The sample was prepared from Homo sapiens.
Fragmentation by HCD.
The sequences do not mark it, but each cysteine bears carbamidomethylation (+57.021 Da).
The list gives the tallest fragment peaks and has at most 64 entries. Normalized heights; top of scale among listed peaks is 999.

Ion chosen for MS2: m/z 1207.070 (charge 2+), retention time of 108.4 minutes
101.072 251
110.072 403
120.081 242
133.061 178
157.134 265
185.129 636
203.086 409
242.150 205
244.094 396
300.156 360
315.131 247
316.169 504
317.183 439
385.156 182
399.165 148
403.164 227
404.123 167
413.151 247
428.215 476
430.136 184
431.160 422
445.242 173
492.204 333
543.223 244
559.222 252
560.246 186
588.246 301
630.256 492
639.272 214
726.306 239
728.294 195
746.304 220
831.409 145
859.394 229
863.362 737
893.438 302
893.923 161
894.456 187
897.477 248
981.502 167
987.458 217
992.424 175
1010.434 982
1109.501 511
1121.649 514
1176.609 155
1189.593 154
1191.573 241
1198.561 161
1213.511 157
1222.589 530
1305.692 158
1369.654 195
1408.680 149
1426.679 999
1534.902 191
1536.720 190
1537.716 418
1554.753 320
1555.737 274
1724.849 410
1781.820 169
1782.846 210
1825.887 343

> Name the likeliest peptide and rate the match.
LADQCTGLQGFLVFHSFGGGTGSG
ID confidence: confident

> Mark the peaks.
imm. Q 101.072
imm. H 110.072
imm. F 120.081
a2 157.134
b2 185.129
int(LQ) 242.150
int(DQ) 244.094
b3 300.156
int(ADQ) 315.131
int(DQC) 404.123
b4 428.215
y7 492.204
b5 588.246
y8 639.272
y9 726.306
b7-18 728.294
b7 746.304
a8 831.409
b8 859.394
y10 863.362
b9 987.458
y11-18 992.424
y11 1010.434
y12 1109.501
precursor-17^2+ 1198.561
y13 1222.589
y14 1369.654
y15-18 1408.680
y15 1426.679
y16-18 1536.720
y16-17 1537.716
y16 1554.753
y18 1724.849
y19 1825.887

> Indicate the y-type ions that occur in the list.
y7, y8, y9, y10, y11, y12, y13, y14, y15, y16, y18 and y19.

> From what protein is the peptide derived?
Tubulin alpha-1A chain (TUBA1A, Q71U36), residues 125 to 148; number of other genes with the same peptide: 2.